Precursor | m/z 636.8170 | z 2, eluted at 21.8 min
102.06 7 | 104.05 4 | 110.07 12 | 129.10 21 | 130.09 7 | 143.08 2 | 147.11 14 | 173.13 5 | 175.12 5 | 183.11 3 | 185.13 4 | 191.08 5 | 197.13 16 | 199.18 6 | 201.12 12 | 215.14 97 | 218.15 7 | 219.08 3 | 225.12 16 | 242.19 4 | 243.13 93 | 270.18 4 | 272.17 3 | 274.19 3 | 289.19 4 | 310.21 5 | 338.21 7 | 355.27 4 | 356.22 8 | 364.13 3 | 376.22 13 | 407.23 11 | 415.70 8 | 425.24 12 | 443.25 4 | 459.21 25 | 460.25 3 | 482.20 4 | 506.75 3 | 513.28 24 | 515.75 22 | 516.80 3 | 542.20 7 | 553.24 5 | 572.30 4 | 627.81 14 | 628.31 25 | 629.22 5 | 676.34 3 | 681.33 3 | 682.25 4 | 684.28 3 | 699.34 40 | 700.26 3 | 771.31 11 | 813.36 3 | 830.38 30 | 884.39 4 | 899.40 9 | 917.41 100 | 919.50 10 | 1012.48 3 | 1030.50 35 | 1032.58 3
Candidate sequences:
1. ELISMADHSAAK	99%
Monoisotopic mass: 1271.6180 Da
Bond coverage: 11 of 11
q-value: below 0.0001
Protein: Cytoskeleton protein RodZ (rodZ, A0A6L9JID9)
Location: 141-152
Measured neutral mass: 1271.619 Da
Residues the ladder does not order: none
Assignments:
102.06  a1
104.05  Imm-M
110.07  Imm-H
129.10  y1-H2O
130.09  y1-NH3
143.08  internal AA
147.11  y1
191.08  internal SM-CO
201.12  y2-NH3
215.14  a2
218.15  y2
219.08  internal SM
225.12  b2-H2O
243.13  b2
289.19  y3
338.21  b3-H2O
356.22  b3
376.22  y4
415.70  y8++
425.24  b4-H2O
443.25  b4
459.21  y9++
506.75  y10-H2O++
513.28  y5
515.75  y10++
572.30  y11++
627.81  precursor-H2O++
628.31  y6
681.33  y7-H2O
699.34  y7
813.36  y8-NH3
830.38  y8
899.40  y9-H2O
917.41  y9
1012.48  y10-H2O
1030.50  y10

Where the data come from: Sample: Photorhabdus laumondii. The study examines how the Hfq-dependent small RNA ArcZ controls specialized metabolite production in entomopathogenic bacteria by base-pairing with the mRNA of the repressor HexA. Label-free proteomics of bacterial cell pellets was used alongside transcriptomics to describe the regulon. Digestion was done with trypsin. Which instrument? Q Exactive.